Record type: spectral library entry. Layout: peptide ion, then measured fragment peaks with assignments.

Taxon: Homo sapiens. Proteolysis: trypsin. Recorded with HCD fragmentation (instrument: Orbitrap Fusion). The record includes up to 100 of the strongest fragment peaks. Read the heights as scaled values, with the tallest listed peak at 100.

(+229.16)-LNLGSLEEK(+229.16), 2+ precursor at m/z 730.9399
  110.071:11
  120.080:5
  136.075:5
  144.971:2
  145.084:2
  156.076:2
  173.149:5
  173.456:12
  173.465:3
  175.119:6
  175.156:5
  176.159:5
  186.153:3
  188.160:4
  229.166:2
  230.170:100 cleaved tag
  248.181:8
  313.243:2
  315.259:31 a1
  330.270:3
  343.230:2
  343.254:56 b1
  360.281:3
  376.275:37 y1
  429.303:4 a2
  447.312:2
  457.297:41 b2
  473.329:4
  487.308:2 y2-H2O
  505.319:26 y2
  511.264:3
  512.651:3
  516.777:2
  540.331:3
  542.387:19 a3
  559.790:7
  570.382:28 b3
  580.019:3
  589.349:3
  589.682:3
  605.331:2
  627.403:19 b4
  634.361:18 y3
  644.039:3
  652.378:4
  686.441:5 a5
  698.424:3
  704.443:2
  707.938:3
  708.394:2
  713.428:2
  714.435:17 b5
  714.675:3
  714.918:2
  721.936:23 precursor-H2O++
  722.431:50 precursor-NH3++
  747.445:15 y4
  755.464:3
  799.530:4 a6
  809.513:2 b6-H2O
  816.476:3
  827.520:14 b6
  834.477:16 y5
  849.471:2
  873.486:3 y6-H2O
  883.525:6
  890.498:2
  891.499:61 y6
  902.500:3
  902.950:3
  928.570:3 a7
  933.527:2
  956.561:24 b7
  961.503:2
  962.500:3
  963.519:3
  1001.565:2
  1004.584:24 y7
  1021.522:5
  1057.607:2 a8
  1074.578:3
  1085.606:21 b8
  1101.608:7 y8-NH3
  1103.619:12
  1117.634:3
  1118.623:54 y8
  1129.591:4
  1146.621:2
  1213.682:2
  1214.699:4
  1231.713:22
  1258.716:2
  1272.734:2
  1284.728:3
  1285.727:7
  1286.732:13
  1288.739:10
  1302.747:35
  1303.748:83
  1306.756:74
Chance of being right: 99%